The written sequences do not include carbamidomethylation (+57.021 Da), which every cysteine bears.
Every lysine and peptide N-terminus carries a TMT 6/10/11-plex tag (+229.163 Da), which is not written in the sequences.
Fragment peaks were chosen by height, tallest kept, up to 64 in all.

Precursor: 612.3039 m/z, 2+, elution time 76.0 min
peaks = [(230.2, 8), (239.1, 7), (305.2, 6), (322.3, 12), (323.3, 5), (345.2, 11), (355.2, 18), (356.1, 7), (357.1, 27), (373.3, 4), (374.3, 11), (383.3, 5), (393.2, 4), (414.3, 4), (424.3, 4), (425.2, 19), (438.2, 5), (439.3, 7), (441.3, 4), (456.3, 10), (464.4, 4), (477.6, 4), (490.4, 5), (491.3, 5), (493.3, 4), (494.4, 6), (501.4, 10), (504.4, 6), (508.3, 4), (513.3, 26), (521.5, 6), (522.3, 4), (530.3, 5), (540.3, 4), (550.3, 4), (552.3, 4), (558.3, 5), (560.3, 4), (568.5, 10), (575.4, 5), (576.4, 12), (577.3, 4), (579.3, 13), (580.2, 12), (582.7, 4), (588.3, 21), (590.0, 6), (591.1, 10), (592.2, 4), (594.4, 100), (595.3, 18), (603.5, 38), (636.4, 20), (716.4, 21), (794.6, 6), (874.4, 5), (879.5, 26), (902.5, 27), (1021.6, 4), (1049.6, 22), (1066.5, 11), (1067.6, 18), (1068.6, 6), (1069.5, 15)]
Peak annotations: 322.3 is y2 +FR, 508.3 is y3 +W, 636.4 is y4 +Q, 383.3 is y5^2+ +E, 879.5 is y6 +N, 345.2 is b1 +D, 588.3 is b3 +NE, 716.4 is b4 +Q, 902.5 is b5 +W, 1049.6 is b6 +F, 305.2 is y2-NH3, 491.3 is y3-NH3, 374.3 is y5-H2O^2+, 441.3 is b2-H2O, 560.3 is a3, 1021.6 is a6, 603.5 is p-H2O^2+
Peptide call: DNEQWFR, very high
Calculated monoisotopic mass: 1222.5934 Da; Error: -0.1 ppm; Explained intensity: 33%; Backbone bonds with an ion: 6 of 6; Observed mass: 1222.593 Da

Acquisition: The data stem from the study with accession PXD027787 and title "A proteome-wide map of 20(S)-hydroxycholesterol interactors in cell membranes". The sample derives from Mus musculus. Sample details: strain: NIH3T3; material: cell lysate; extract: biotinylated 20(S)-hydroxycholesterol probe pulldown; method: TMT6plex labelling, real-time search. The proteins had been digested by trypsin. Ions fragmented via CID. The fragment scans are low resolution (about ±0.5 m/z).